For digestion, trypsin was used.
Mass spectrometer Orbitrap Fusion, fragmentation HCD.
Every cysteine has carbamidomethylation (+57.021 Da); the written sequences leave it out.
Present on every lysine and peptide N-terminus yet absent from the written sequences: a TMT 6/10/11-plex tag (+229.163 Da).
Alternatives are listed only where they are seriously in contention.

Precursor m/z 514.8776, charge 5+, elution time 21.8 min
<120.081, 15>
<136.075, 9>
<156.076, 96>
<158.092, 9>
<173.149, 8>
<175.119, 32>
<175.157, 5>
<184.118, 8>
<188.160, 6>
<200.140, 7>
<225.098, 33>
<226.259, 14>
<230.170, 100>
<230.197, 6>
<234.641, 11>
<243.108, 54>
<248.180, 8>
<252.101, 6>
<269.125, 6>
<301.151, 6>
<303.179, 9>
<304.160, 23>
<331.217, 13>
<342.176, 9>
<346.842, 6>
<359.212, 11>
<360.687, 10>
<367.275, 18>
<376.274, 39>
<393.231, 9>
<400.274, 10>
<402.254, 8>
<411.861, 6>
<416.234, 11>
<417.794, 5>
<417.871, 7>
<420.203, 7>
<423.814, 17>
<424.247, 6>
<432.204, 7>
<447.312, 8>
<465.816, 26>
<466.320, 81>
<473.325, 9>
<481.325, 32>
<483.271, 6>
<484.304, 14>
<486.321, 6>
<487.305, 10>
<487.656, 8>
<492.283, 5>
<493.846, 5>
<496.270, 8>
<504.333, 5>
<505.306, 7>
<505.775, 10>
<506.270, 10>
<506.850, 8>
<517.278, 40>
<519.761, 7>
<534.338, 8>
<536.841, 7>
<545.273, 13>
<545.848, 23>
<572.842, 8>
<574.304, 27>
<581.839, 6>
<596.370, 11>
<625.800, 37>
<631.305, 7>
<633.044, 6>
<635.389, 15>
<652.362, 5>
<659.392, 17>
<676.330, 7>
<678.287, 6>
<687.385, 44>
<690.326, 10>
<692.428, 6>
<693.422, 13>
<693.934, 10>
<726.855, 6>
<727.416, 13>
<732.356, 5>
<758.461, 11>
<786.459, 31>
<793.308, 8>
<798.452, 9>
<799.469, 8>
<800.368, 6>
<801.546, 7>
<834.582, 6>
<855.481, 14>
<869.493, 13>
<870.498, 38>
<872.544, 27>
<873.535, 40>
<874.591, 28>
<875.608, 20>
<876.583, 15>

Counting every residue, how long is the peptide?
15 amino acid residues.

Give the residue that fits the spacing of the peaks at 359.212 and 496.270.
Delta = 137.058; match: histidine (H) (residue mass 137.059).

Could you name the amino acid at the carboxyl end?
The residue is lysine (K).

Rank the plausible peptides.
EHQEREPDETEDIKK
Assignment confidence: confident

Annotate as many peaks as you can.
230.170 = whole tag, 304.160 = b3-17(2+), 331.217 = a1, 346.842 = b6(3+), 359.212 = b1, 367.275 = y2(2+), 376.274 = y1, 423.814 = y3(2+), 481.325 = y4(2+), 496.270 = b2, 519.761 = b6(2+), 536.841 = y5-18(2+), 545.848 = y5(2+), 596.370 = y6(2+), 625.800 = b8(2+), 690.326 = b9(2+)

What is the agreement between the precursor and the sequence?
Error in ppm: -3.0 (calculated m/z 514.8791).

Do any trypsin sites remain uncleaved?
2 missed, following R5 and K14.

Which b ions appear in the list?
b1, b2, b6, b8 and b9.

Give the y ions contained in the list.
y1, y2, y3, y4, y5 and y6.